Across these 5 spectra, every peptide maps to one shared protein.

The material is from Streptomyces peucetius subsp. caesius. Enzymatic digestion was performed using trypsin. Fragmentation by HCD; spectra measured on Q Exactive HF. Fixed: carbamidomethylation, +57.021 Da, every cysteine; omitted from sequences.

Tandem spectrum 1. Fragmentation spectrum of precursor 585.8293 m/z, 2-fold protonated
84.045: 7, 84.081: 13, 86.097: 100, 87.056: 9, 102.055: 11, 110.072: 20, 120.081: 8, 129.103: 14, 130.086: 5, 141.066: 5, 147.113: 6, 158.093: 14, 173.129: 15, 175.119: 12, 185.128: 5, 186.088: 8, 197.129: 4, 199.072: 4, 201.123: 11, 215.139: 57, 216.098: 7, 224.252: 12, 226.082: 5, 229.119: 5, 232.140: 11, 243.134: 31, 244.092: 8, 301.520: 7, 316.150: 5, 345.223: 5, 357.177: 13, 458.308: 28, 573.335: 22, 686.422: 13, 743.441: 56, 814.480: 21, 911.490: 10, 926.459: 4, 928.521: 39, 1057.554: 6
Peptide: LENAGLDLLGR [very high]
Identified fragments:
  84.045 immonium E-H2O
  86.097 immonium L/I
  87.056 immonium N
  102.055 immonium E
  158.093 y1-NH3
  175.119 y1
  186.088 int NA
  201.123 int LD-CO
  215.139 a2
  216.098 int EN-CO
  226.082 int EN-H2O
  229.119 int LD
  232.140 y2
  243.134 b2
  244.092 int EN
  345.223 y3
  357.177 b3
  458.308 y4
  573.335 y5
  686.422 y6
  743.441 y7
  814.480 y8
  911.490 y9-NH3
  928.521 y9
  1057.554 y10

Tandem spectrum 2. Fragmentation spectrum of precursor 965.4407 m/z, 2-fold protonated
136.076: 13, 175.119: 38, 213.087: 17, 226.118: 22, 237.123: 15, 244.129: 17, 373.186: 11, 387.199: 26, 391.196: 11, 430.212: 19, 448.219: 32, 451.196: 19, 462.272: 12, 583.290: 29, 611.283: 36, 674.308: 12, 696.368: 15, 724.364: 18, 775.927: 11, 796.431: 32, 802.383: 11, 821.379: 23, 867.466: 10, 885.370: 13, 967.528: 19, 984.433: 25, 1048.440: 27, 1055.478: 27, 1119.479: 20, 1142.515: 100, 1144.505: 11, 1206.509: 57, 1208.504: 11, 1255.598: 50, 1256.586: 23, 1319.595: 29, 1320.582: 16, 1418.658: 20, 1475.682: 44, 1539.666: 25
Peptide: FDKGYISAYFATDM(+15.99)ER [very high]
Identified fragments:
  136.076 immonium Y
  175.119 y1
  373.186 b3-H2O
  387.199 y3-CH4SO
  391.196 b3
  430.212 b4-H2O
  448.219 b4
  451.196 y3
  462.272 int KGYI
  583.290 a5
  611.283 b5
  674.308 b12-NH3++
  696.368 a6
  724.364 b6
  821.379 y7-CH4SO
  885.370 y7
  1048.440 y8
  1055.478 y9-CH4SO
  1119.479 y9
  1142.515 y10-CH4SO
  1206.509 y10
  1255.598 y11-CH4SO
  1319.595 y11
  1418.658 y12-CH4SO
  1475.682 y13-CH4SO
  1539.666 y13

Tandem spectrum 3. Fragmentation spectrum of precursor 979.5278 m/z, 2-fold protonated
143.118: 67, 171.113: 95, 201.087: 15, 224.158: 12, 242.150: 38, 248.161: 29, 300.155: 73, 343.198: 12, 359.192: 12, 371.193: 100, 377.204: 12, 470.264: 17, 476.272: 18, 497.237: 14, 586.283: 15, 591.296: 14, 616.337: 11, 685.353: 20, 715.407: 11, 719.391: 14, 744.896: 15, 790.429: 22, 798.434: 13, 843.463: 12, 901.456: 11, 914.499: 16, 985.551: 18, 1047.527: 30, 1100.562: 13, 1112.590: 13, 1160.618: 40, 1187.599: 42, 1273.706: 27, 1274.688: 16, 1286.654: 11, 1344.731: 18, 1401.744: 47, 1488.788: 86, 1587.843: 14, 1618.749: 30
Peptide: AVEAVSGALLEQAKDVETK [very high]
Identified fragments:
  143.118 a2
  171.113 b2
  201.087 int EA
  242.150 int GAL
  248.161 y2
  300.155 b3
  343.198 a4
  359.192 y3-H2O
  371.193 b4
  377.204 y3
  470.264 b5
  476.272 y4
  591.296 y5
  685.353 b8
  719.391 y6
  744.896 y14++
  790.429 y7
  798.434 b9
  901.456 y8-NH3
  1047.527 y9
  1160.618 y10
  1273.706 y11
  1344.731 y12
  1401.744 y13
  1488.788 y14
  1587.843 y15

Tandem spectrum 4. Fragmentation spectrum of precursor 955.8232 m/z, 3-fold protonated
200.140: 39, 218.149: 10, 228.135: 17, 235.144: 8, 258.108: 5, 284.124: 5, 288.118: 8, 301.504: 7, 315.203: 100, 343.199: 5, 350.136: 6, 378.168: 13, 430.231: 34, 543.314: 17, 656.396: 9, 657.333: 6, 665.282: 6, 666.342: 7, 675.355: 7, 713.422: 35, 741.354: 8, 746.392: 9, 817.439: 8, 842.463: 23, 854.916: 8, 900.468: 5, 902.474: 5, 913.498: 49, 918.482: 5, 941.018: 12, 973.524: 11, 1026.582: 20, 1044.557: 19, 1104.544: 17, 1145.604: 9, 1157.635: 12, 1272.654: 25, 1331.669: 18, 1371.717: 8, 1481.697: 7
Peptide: NLPVGHGLNAATGEYVDMIAEGIIDPAK [very high]
Identified fragments:
  200.140 a2
  218.149 y2
  228.135 b2
  258.108 int AEG
  284.124 int DPA
  288.118 int TGE
  315.203 y3
  350.136 int GEY
  378.168 int YVD
  430.231 y4
  543.314 y5
  656.396 y6
  657.333 b14-H2O++
  666.342 b14++
  675.355 b7
  713.422 y7
  842.463 y8
  854.916 b17++
  902.474 b9
  913.498 y9
  973.524 b10
  1026.582 y10
  1044.557 b11
  1145.604 b12
  1157.635 y11
  1272.654 y12
  1331.669 b14
  1371.717 y13

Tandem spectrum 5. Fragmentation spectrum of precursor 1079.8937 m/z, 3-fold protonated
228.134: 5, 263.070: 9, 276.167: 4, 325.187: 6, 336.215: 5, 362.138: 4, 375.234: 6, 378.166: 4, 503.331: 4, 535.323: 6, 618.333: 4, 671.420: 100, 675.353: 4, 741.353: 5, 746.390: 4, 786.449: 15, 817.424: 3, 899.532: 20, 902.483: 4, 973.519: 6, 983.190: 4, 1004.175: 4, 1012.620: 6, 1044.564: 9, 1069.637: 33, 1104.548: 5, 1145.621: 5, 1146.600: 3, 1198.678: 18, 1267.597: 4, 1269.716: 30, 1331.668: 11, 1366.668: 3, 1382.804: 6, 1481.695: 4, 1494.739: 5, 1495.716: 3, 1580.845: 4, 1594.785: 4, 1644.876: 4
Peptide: NLPVGHGLNAATGEYVDM(+15.99)IAEGIIDPAKVTR [very high]
Identified fragments:
  228.134 b2
  263.070 int DM(+15.99)
  276.167 y2
  325.187 b3
  336.215 y6++
  362.138 int VDM(+15.99)
  375.234 y3
  378.166 int YVD
  503.331 y4
  535.323 y10++
  618.333 b6
  671.420 y6
  675.353 b7
  786.449 y7
  899.532 y8
  902.483 b9
  973.519 b10
  1012.620 y9
  1044.564 b11
  1069.637 y10
  1145.621 b12
  1198.678 y11
  1269.716 y12
  1331.668 b14
  1382.804 y13
  1494.739 b15
  1644.876 y15

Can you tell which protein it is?
Chaperonin GroEL (groL, A0ABY6I7C9).

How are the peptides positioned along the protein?
AVEAVSGALLEQAKDVETK (122-140), FDKGYISAYFATDMER (193-208), LENAGLDLLGR (307-317), NLPVGHGLNAATGEYVDMIAEGIIDPAK (468-495), NLPVGHGLNAATGEYVDMIAEGIIDPAKVTR (468-498).

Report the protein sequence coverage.
A total of 77 of 540 residues (14%).